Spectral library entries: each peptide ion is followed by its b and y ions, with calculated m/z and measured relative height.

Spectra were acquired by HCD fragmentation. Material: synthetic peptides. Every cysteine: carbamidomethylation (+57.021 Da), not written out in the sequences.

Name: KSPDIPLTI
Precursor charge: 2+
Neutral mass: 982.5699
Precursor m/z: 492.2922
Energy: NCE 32
(132.102, 71) (y_1)
(216.134, 11) (b_2)
(233.150, 100) (y_2)
(319.679, 13) (b_6^2)
(346.234, 2) (y_3)
(376.221, 6) (b_7^2)
(428.214, 11) (b_4)
(443.286, 15) (y_4)
(541.298, 67) (b_5)
(638.351, 15) (b_6)
(751.435, 25) (b_7)
(852.483, 4) (b_8)
(855.482, 2) (y_8)

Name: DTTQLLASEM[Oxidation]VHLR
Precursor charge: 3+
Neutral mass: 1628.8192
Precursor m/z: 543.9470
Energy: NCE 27
(175.119, 11) (y_1)
(213.135, 1) (y_3^2)
(217.082, 26) (b_2)
(288.203, 9) (y_2)
(318.130, 2) (b_3)
(336.187, 4) (y_5^2)
(400.708, 4) (y_6^2)
(425.262, 14) (y_3)
(444.224, 33) (y_7^2)
(446.188, 10) (b_4)
(479.742, 61) (y_8^2)
(524.330, 9) (y_4)
(536.284, 100) (y_9^2)
(559.272, 10) (b_5)
(592.826, 85) (y_10^2)
(656.856, 26) (y_11^2)
(671.366, 8) (y_5)
(672.356, 4) (b_6)
(707.380, 44) (y_12^2)
(743.393, 1) (b_7)
(757.903, 1) (y_13^2)
(800.408, 9) (y_6)
(887.440, 21) (y_7)
(958.477, 23) (y_8)
(959.468, 10) (b_9)
(1071.562, 7) (y_9)
(1184.646, 3) (y_10)

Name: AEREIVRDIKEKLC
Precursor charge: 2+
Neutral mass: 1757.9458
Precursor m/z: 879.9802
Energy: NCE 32
(179.048, 30) (y_1)
(292.133, 12) (y_2)
(357.188, 17) (b_3)
(420.228, 26) (y_3)
(485.259, 16) (b_8^2)
(486.231, 10) (b_4)
(549.270, 15) (y_4)
(605.849, 34) (b_10^2)
(670.370, 41) (b_11^2)
(677.365, 12) (y_5)
(698.383, 10) (b_6)
(734.418, 100) (b_12^2)
(779.940, 56) (y_12^2)
(790.449, 37) (y_6)
(790.960, 100) (b_13^2)
(854.484, 11) (b_7)
(969.511, 26) (b_8)
(1402.772, 11) (y_11)

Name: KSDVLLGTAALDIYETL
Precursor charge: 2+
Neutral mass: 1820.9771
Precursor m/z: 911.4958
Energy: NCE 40
(132.102, 50) (y_1)
(216.134, 7) (b_2)
(233.150, 100) (y_2)
(331.161, 22) (b_3)
(362.192, 3) (y_3)
(407.737, 5) (b_8^2)
(430.230, 24) (b_4)
(443.256, 6) (b_9^2)
(478.774, 8) (b_10^2)
(543.314, 41) (b_5)
(592.830, 2) (b_12^2)
(656.398, 45) (b_6)
(713.419, 11) (b_7)
(814.467, 17) (b_8)
(885.504, 31) (b_9)
(956.541, 38) (b_10)
(1069.625, 10) (b_11)
(1184.652, 55) (b_12)
(1297.736, 6) (b_13)

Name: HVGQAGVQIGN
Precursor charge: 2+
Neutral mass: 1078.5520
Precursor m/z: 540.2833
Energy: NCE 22
(133.061, 56) (y_1)
(190.082, 42) (y_2)
(303.166, 37) (y_3)
(325.174, 10) (b_7^2)
(389.204, 27) (b_8^2)
(422.215, 7) (b_4)
(431.225, 18) (y_4)
(445.746, 32) (b_9^2)
(474.257, 24) (b_10^2)
(493.252, 7) (b_5)
(550.273, 5) (b_6)
(649.342, 36) (b_7)
(777.400, 100) (b_8)
(890.484, 65) (b_9)
(947.506, 39) (b_10)

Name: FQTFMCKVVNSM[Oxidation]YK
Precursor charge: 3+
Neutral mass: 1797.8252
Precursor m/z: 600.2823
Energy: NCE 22
(147.113, 3) (y_1)
(276.134, 33) (b_2)
(310.176, 1) (y_2)
(377.182, 5) (b_3)
(379.181, 1) (y_6^2)
(472.212, 2) (b_7^2)
(492.763, 3) (y_8^2)
(521.746, 2) (b_8^2)
(524.250, 1) (b_4)
(572.778, 4) (y_9^2)
(638.298, 10) (y_10^2)
(655.291, 1) (b_5)
(658.286, 8) (y_5)
(711.833, 18) (y_11^2)
(757.355, 6) (y_6)
(762.356, 100) (y_12^2)
(826.386, 7) (y_13^2)
(856.423, 3) (y_7)
(1042.485, 1) (b_8)

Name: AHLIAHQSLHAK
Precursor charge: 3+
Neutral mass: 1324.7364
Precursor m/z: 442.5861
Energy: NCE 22
(147.113, 7) (y_1)
(209.103, 53) (b_2)
(218.150, 8) (y_2)
(322.187, 28) (b_3)
(342.195, 7) (y_6^2)
(355.209, 2) (y_3)
(386.217, 15) (b_7^2)
(410.725, 8) (y_7^2)
(429.733, 4) (b_8^2)
(435.271, 4) (b_4)
(446.243, 13) (y_8^2)
(468.293, 2) (y_4)
(486.275, 3) (b_9^2)
(502.785, 22) (y_9^2)
(506.309, 7) (b_5)
(554.804, 13) (b_10^2)
(555.325, 19) (y_5)
(559.327, 100) (y_10^2)
(590.323, 7) (b_11^2)
(627.857, 3) (y_11^2)
(643.367, 5) (b_6)
(683.383, 12) (y_6)
(820.442, 1) (y_7)
(858.458, 1) (b_8)
(891.480, 2) (y_8)
(971.542, 2) (b_9)

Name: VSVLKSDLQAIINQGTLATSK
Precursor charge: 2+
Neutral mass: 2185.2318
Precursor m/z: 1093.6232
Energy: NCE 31
(147.113, 16) (y_1)
(187.108, 22) (b_2)
(234.145, 33) (y_2)
(286.176, 71) (b_3)
(335.193, 61) (y_3)
(399.260, 45) (b_4)
(406.230, 56) (y_4)
(519.314, 27) (y_5)
(527.355, 13) (b_5)
(614.387, 29) (b_6)
(620.361, 13) (y_6)
(677.383, 51) (y_7)
(729.414, 49) (b_7)
(729.420, 49) (y_14^2)
(805.441, 25) (y_8)
(834.470, 9) (b_16^2)
(842.498, 33) (b_8)
(894.497, 34) (y_17^2)
(919.484, 100) (y_9)
(951.039, 20) (y_18^2)
(970.557, 28) (b_9)
(1032.568, 95) (y_10)
(1041.594, 26) (b_10)
(1044.089, 7) (y_20^2)
(1145.652, 50) (y_11)
(1154.678, 38) (b_11)
(1216.690, 75) (y_12)
(1267.762, 25) (b_12)
(1344.748, 47) (y_13)
(1381.805, 9) (b_13)
(1457.832, 22) (y_14)
(1572.859, 23) (y_15)
(1659.891, 68) (y_16)
(1787.986, 15) (y_17)